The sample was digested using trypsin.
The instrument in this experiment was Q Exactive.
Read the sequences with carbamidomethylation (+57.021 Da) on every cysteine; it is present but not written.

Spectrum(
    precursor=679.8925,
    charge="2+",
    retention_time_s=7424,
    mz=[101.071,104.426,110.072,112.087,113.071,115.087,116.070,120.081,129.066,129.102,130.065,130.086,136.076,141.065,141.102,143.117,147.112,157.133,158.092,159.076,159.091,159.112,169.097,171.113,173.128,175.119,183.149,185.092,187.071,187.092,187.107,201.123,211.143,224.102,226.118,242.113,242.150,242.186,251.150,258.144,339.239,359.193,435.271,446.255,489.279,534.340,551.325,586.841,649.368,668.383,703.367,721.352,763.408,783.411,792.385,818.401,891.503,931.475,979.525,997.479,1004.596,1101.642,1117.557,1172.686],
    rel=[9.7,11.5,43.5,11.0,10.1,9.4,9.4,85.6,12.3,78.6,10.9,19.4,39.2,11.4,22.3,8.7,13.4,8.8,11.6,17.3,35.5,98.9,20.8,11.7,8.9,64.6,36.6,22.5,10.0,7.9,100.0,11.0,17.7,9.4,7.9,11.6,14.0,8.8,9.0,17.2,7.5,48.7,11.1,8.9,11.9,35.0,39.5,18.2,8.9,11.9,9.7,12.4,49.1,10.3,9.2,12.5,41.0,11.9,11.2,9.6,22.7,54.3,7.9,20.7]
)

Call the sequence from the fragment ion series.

Precursor: m/z 679.8925; charge: 2+; neutral mass: 1357.770 Da.

Beginning at water plus a proton (19.018), read the y ions from the C-terminus:
y1 175.119: +156.101 = R
y3 435.271: +260.152 = possibly F + L/I (order not shown)
y4 534.340: +99.069 = V
y5 649.368: +115.028 = D
y6 763.408: +114.040 = N
y7 891.503: +128.095 = K
y8 1004.596: +113.093 = L/I
y9 1101.642: +97.046 = P
y10 1172.686: +71.044 = A
What is left from the last y ion to MH+: 186.09 = possibly W, or S + V (order not shown)

b series, reading in from the N-terminus, initial value a proton (1.007):
b2 187.107: +186.100 = possibly S + V (order not shown)
b3 258.144: +71.037 = A

These singly charged ions give only part of the sequence: [186.100]APLKNDV[260.152]R. Each L may be isoleucine.

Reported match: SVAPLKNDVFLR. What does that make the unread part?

SV weighs 186.100, for the gap of 186.100.
FL weighs 260.152, for the gap of 260.152.
The whole peptide comes to 1357.772 Da, against 1357.770 measured.

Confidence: 99%
Fragment assignments: 112.087 = immonium R-NH3, 120.081 = immonium F, 143.117 = int VA-CO, 158.092 = y(1)-NH3, 159.112 = a(2), 169.097 = b(2)-H2O, 171.113 = int VA, 175.119 = y(1), 183.149 = int PL-CO, 187.107 = b(2), 211.143 = int PL, 242.186 = int LK, 258.144 = b(3), 339.239 = int PLK, 435.271 = y(3), 446.255 = y(7)++, 534.340 = y(4), 551.325 = y(9)++, 586.841 = y(10)++, 649.368 = y(5), 763.408 = y(6), 891.503 = y(7), 1004.596 = y(8), 1101.642 = y(9), 1172.686 = y(10)